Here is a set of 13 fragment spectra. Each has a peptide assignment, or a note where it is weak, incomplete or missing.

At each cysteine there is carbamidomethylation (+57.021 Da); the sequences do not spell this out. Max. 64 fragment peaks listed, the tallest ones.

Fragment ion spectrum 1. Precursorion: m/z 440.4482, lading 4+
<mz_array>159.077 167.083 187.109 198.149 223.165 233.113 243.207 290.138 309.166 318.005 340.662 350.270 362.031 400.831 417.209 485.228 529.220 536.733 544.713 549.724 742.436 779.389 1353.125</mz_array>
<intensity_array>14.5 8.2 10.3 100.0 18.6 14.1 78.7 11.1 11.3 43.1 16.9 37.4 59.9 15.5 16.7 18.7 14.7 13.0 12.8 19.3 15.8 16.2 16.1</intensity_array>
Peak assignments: nothing assigned
Possible sequences: unidentified

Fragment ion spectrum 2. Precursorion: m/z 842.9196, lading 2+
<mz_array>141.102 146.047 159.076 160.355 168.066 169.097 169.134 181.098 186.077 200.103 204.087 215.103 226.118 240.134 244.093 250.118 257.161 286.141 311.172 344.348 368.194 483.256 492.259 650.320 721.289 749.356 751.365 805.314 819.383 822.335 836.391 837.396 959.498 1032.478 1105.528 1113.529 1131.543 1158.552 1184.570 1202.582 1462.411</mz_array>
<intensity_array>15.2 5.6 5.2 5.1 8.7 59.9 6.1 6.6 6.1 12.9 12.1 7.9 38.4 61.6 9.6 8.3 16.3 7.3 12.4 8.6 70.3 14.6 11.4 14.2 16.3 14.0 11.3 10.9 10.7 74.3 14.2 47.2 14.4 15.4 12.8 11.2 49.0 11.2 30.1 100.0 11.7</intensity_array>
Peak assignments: [(1202.58, "b11"), (822.34, "b7"), (368.19, "y4-H2O"), (240.13, "int(APA)"), (1131.54, "b10"), (226.12, "y2-H2O"), (1184.57, "b11-H2O"), (721.29, "b6"), (1032.48, "b9"), (483.26, "y5"), (650.32, "b12^2"), (311.17, "int(APAA)"), (1113.53, "b10-H2O"), (805.31, "b7-NH3"), (244.09, "b2")]
Possible sequences:
1. NEPNEHTPLVAPAAQP | 0.90

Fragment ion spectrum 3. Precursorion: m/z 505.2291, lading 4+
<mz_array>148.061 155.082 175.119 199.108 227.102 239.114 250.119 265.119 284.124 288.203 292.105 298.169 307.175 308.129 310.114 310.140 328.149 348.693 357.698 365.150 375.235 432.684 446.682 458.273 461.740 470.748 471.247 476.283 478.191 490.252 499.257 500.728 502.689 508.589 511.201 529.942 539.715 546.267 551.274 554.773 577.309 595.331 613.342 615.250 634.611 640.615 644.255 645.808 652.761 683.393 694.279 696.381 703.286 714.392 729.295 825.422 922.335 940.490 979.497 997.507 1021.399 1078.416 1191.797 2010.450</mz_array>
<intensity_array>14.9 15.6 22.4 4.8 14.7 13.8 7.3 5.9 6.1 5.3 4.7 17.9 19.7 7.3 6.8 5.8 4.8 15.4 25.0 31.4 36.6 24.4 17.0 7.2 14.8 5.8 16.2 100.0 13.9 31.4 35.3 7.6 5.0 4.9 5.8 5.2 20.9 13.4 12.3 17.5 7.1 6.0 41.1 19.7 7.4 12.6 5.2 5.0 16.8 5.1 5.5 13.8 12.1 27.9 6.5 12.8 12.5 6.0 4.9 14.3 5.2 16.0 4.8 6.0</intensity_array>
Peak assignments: nothing assigned
Possible sequences: not identified

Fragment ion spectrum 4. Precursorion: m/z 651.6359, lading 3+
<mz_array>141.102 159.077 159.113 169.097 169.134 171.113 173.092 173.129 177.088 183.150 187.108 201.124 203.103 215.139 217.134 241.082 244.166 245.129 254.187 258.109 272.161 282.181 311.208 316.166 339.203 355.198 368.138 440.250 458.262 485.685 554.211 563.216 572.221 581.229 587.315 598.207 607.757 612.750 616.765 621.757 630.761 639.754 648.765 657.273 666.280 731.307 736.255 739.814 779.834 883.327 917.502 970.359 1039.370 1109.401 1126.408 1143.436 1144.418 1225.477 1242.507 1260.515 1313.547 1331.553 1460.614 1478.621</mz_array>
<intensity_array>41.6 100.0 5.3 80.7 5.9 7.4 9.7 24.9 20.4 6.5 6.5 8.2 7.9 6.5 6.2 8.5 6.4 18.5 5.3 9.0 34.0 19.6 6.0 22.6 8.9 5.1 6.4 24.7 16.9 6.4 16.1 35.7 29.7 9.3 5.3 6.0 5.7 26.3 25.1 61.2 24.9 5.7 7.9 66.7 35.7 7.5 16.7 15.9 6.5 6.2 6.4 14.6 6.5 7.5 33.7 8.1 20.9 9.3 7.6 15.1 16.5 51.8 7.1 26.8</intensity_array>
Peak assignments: nothing assigned
Possible sequences: unidentified

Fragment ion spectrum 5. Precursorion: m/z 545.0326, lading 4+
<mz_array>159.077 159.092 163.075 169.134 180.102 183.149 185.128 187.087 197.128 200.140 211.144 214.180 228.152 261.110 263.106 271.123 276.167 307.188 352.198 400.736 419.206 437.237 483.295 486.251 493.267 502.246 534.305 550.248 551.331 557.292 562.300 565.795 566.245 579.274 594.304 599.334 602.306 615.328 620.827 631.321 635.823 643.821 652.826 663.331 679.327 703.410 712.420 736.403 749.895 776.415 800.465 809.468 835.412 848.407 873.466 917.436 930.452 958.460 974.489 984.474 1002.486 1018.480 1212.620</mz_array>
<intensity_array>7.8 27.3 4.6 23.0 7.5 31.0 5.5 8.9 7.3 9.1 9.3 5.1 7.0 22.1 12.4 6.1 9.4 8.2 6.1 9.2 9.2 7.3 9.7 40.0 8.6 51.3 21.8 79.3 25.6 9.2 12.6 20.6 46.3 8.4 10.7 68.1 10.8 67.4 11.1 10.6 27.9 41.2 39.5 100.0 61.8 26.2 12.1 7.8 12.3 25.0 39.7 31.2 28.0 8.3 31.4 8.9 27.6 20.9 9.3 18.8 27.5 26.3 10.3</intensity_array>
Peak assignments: nothing assigned
Possible sequences: unknown

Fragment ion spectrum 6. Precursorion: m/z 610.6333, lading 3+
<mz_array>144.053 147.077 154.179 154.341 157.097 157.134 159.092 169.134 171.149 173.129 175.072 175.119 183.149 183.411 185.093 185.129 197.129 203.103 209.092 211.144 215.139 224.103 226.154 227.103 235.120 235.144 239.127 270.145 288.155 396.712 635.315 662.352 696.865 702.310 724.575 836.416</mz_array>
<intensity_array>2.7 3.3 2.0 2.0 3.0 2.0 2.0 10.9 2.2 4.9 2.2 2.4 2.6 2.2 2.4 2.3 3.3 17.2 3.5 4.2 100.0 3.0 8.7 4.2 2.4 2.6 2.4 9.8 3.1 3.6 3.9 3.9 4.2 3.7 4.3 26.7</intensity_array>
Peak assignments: nothing assigned
Possible sequences: not identified

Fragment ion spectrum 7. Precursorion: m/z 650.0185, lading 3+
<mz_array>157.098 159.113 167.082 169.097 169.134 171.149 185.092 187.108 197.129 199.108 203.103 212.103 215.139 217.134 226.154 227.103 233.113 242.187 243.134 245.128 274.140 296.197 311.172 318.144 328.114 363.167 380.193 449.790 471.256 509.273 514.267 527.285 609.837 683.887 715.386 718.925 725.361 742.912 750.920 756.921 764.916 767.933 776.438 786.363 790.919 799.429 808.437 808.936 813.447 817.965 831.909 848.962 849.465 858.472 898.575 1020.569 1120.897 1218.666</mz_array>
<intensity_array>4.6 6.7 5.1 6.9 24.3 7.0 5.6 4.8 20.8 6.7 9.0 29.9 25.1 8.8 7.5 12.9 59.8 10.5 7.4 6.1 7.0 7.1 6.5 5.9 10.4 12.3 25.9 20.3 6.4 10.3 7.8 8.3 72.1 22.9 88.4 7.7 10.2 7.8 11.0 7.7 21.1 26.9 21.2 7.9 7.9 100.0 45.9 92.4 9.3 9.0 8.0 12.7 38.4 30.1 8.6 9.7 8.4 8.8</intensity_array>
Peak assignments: nothing assigned
Possible sequences: no confident match

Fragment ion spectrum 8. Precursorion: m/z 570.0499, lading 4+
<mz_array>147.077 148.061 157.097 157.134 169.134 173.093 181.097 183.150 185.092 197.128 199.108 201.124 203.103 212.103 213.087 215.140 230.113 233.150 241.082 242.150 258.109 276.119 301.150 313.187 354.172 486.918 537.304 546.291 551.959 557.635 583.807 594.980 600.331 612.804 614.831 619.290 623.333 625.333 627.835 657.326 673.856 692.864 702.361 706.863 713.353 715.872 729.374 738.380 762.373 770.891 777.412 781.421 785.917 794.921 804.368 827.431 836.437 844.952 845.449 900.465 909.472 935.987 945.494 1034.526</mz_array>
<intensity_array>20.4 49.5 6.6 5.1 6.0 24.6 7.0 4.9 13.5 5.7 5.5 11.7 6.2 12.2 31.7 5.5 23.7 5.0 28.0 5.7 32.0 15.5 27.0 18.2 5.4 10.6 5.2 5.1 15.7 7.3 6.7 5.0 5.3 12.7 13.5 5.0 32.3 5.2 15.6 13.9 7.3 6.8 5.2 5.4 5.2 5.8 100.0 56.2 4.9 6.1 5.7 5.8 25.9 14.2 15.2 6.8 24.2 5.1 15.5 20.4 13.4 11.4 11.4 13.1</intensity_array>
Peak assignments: nothing assigned
Possible sequences: unknown

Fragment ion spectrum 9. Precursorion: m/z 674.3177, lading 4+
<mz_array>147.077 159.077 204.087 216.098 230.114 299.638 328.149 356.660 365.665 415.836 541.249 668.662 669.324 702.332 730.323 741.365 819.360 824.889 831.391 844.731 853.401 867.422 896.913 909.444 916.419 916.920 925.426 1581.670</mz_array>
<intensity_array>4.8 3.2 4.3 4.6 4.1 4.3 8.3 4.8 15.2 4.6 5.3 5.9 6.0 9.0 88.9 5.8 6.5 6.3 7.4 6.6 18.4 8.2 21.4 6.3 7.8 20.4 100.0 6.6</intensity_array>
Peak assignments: nothing assigned
Possible sequences: no reliable match

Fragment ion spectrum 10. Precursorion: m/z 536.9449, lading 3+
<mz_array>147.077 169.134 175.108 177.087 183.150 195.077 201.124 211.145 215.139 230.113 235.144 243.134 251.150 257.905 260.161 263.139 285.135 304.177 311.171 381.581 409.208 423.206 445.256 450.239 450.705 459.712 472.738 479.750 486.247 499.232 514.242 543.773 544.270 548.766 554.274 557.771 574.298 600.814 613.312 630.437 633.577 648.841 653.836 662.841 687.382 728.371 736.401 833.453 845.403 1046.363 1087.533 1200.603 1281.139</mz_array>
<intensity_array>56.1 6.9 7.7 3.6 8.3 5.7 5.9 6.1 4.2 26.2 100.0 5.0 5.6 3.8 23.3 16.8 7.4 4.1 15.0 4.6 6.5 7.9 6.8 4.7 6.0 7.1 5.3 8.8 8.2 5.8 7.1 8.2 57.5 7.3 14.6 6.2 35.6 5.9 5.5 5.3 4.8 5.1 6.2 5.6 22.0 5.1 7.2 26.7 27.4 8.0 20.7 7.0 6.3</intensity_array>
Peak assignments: [(235.14, "a2"), (147.08, "y1"), (574.30, "int(PPHIE)"), (833.45, "y7"), (260.16, "y2"), (687.38, "int(PPHIEI)"), (263.14, "b2"), (311.17, "y5-H2O^2"), (554.27, "b9^2"), (736.40, "y6"), (514.24, "int(TQFH)"), (445.26, "int(PPHI)"), (243.13, "y2-NH3")]
Possible sequences:
1. YVTQFHPPHIEIQ | 0.90

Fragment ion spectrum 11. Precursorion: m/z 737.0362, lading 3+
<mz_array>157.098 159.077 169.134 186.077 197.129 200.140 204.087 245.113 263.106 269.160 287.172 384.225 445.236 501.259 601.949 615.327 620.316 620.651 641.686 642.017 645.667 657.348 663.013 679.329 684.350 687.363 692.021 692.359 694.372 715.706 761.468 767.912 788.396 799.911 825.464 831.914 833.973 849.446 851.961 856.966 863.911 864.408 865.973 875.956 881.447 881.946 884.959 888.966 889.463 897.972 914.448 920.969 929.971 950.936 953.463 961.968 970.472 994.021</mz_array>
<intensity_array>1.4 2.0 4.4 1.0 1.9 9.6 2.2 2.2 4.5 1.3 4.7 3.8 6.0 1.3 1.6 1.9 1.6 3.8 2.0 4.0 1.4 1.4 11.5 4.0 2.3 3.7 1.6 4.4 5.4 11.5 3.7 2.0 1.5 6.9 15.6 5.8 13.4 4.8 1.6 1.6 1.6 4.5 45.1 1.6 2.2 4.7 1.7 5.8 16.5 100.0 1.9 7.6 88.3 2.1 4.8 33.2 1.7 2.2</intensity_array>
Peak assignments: nothing assigned
Possible sequences: unassigned

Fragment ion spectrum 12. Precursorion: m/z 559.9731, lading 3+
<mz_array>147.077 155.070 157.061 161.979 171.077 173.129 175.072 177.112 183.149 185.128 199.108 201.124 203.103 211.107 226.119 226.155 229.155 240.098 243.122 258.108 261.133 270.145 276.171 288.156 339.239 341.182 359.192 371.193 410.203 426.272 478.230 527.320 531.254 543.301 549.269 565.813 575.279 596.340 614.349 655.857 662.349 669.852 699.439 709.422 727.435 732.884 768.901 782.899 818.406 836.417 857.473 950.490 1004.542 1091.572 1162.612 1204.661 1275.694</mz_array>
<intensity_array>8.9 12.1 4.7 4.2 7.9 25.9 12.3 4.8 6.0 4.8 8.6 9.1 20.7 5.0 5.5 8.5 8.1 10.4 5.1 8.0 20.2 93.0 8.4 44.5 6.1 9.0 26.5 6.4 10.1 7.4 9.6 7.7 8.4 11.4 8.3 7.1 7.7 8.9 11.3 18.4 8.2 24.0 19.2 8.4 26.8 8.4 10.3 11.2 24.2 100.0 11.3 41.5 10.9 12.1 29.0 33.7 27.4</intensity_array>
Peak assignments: nothing assigned
Possible sequences: no peptide assigned

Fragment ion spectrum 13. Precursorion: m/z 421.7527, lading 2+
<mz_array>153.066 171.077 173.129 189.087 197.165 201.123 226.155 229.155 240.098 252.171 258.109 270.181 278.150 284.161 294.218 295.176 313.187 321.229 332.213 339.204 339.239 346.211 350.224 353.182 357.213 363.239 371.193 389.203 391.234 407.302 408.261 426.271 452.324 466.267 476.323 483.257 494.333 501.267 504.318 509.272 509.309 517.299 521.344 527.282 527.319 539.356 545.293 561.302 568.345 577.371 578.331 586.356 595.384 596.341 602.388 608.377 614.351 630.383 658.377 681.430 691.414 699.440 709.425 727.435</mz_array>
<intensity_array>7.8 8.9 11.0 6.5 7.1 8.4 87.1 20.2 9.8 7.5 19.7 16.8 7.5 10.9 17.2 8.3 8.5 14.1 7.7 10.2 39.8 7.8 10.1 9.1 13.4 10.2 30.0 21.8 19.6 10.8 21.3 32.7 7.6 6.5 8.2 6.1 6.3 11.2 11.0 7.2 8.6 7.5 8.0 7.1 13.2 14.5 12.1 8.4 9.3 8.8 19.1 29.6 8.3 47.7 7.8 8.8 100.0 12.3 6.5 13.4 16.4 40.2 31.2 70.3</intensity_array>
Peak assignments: nothing assigned
Possible sequences: none found

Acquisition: No protease step here; the peptides were measured undigested. Data were collected on Q Exactive.